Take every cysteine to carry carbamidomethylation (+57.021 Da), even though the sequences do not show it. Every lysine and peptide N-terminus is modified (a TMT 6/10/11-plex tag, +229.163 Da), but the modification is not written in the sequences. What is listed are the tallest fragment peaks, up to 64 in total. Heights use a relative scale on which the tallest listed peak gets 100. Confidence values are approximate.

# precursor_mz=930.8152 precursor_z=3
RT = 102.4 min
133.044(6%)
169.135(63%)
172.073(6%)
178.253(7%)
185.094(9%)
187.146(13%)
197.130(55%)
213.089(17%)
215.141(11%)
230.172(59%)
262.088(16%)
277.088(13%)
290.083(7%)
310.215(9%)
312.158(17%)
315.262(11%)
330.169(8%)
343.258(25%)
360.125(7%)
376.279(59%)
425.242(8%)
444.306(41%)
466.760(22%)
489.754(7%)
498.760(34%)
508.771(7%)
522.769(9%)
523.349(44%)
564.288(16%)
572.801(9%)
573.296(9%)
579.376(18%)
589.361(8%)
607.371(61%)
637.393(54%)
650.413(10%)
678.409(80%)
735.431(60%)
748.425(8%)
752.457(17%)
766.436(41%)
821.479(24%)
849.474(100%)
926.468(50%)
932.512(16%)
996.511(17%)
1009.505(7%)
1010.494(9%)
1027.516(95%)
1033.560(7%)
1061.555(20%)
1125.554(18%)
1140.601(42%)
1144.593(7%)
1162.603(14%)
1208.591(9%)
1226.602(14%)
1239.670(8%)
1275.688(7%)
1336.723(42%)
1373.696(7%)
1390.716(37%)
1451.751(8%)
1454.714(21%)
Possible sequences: {"LTYAGNM[Oxidation]ETLDPVITCENFK": 0.99}
Molecular formula: C117[13C]8H198N26[15N]2O39S2 | Share of listed intensity explained: 89% | Backbone bonds with an ion: 19 of 19 | Source protein: dTDP-glucose 4,6-dehydratase (Dhaf_4468, B8FVR9) | Protein positions: 35-54 | Order taken from the database: none
Peak assignments:
133.044(6%) imm. C(cam)
169.135(63%) internal PV-CO
172.073(6%) internal GN
178.253(7%) ?
185.094(9%) internal DP-CO
187.146(13%) internal TL-CO
197.130(55%) internal PV
213.089(17%) internal DP
215.141(11%) internal TL
230.172(59%) whole tag
262.088(16%) internal NM[Oxidation]
277.088(13%) internal M[Oxidation]E
290.083(7%) internal CE
310.215(9%) internal PVI
312.158(17%) internal DPV
315.262(11%) a1
330.169(8%) internal TLD
343.258(25%) b1
360.125(7%) ?
376.279(59%) y1
425.242(8%) internal LDPV
444.306(41%) b2
466.760(22%) ?
489.754(7%) ?
498.760(34%) ?
508.771(7%) ?
522.769(9%) ?
523.349(44%) y2
564.288(16%) ?
572.801(9%) ?
573.296(9%) ?
579.376(18%) a3
589.361(8%) b3-H2O
607.371(61%) b3
637.393(54%) y3
650.413(10%) a4
678.409(80%) b4
735.431(60%) b5
748.425(8%) y4-H2O
752.457(17%) ?
766.436(41%) y4
821.479(24%) a6
849.474(100%) b6
926.468(50%) y5
932.512(16%) b7-CH4SO
996.511(17%) b7
1009.505(7%) y6-H2O
1010.494(9%) y6-NH3
1027.516(95%) y6
1033.560(7%) ?
1061.555(20%) b8-CH4SO
1125.554(18%) b8
1140.601(42%) y7
1144.593(7%) ?
1162.603(14%) b9-CH4SO
1208.591(9%) b9-H2O
1226.602(14%) b9
1239.670(8%) y8
1275.688(7%) b10-CH4SO
1336.723(42%) y9
1373.696(7%) ?
1390.716(37%) b11-CH4SO
1451.751(8%) y10
1454.714(21%) b11

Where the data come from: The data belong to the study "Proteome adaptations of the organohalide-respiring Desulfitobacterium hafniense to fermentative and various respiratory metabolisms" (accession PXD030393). This sample is of Desulfitobacterium hafniense DCB-2 origin. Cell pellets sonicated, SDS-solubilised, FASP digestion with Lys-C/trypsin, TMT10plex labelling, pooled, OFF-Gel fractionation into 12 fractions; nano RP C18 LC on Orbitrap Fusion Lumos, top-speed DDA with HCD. The sample: strain: DCB-2; material: cells; extract: OFF-Gel peptide fraction; fraction: 01. Protease for the digest: trypsin. Spectra from Orbitrap Fusion Lumos, fragmentation method HCD.